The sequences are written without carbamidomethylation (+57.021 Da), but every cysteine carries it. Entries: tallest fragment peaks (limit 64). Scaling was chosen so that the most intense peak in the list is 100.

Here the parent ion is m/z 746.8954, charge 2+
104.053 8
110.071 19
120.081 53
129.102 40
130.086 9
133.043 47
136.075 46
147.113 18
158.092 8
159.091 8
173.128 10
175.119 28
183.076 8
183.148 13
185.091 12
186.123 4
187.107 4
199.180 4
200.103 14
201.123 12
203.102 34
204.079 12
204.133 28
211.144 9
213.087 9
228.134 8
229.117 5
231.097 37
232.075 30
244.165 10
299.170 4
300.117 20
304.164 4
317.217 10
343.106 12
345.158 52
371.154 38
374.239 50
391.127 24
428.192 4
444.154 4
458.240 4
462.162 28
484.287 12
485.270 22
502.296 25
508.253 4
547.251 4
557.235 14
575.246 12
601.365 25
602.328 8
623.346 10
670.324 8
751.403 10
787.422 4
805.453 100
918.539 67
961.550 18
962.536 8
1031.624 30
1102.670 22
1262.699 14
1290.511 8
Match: TECALLGFVQGLGK
Assignment confidence: very strong, 99%
PTMs: only the fixed ones; Chemical formula: C66H109N17O20S; Theoretical neutral mass: 1491.7756 Da; Mass error: +0.5 ppm; Share of listed intensity explained: 70%; Cleavages seen: 11 of 13; Observed mass: 1491.776 Da; Order not fixed by the main ion series: T1-E2, G7-F8
Interpreted peaks:
* 805.45 = y8
* 918.54 = y9
* 120.08 = F immonium
* 345.16 = internal-CAL
* 374.24 = y4
* 133.04 = C(cam) immonium
* 129.10 = y1-H2O
* 231.10 = b2
* 203.10 = a2
* 232.08 = internal-CA
* 1031.62 = y10
* 204.13 = y2
* 462.16 = b4
* 502.30 = y5
* 601.37 = y6
* 391.13 = b3
* 485.27 = y5-NH3
* 1102.67 = y11
* 147.11 = y1
* 1262.70 = y12
* 557.24 = b5-H2O
* 204.08 = internal-CA-CO
* 575.25 = b5
* 317.22 = y3
* 130.09 = y1-NH3
* 213.09 = b2-H2O
* 228.13 = internal-VQ
* 670.32 = b6-H2O
* 547.25 = a5
* 444.15 = b4-H2O
* 304.16 = internal-GFV
* 458.24 = internal-CALL
* 186.12 = y2-H2O
* 187.11 = y2-NH3
* 299.17 = internal-QGL

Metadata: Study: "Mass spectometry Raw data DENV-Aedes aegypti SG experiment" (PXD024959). The study covers Aedes aegypti and Dengue virus. Peptides were generated by digestion with trypsin.